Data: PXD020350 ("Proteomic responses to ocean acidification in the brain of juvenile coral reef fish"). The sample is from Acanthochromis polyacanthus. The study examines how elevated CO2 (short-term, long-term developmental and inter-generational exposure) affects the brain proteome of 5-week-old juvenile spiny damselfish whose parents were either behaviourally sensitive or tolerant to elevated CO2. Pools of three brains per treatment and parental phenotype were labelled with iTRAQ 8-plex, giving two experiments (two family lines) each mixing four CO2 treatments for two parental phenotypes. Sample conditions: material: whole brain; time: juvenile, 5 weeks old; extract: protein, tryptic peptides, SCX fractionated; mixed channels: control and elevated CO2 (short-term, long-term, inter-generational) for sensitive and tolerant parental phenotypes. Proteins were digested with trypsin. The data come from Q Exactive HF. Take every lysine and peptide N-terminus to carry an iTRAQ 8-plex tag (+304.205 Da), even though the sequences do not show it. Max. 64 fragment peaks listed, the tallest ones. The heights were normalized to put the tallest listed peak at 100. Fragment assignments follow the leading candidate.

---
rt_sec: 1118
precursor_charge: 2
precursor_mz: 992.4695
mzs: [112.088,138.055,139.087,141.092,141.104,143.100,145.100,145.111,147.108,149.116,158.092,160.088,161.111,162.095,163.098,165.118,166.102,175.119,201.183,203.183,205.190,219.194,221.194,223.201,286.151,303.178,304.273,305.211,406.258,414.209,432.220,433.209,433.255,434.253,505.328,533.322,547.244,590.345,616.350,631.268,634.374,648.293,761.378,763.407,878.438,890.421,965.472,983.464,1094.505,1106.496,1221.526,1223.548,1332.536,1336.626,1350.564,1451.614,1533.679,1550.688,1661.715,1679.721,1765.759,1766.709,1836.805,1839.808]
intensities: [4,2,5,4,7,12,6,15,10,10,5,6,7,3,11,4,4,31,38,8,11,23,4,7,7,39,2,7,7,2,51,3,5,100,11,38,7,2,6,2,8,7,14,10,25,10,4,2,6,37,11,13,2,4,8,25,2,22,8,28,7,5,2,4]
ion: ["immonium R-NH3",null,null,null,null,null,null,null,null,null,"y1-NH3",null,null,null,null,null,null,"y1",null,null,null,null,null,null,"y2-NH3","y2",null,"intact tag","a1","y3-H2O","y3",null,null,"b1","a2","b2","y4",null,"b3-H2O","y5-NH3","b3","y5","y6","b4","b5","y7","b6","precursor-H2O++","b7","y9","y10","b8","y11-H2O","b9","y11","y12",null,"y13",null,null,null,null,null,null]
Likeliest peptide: EVTEN[Deamidated]SEELTDEQR
Confidence: confident, 99%
PTMs: deamidation on N5
Elemental formula: C73[13C]7H130N21[15N]O36
Calculated monoisotopic mass: 1982.9223 Da
Precursor mass error: +1.1 ppm
Cleavages seen: 13 of 13
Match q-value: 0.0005
Organism: Acanthochromis polyacanthus
Neutral mass: 1982.924 Da
Order not shown by the fragments: none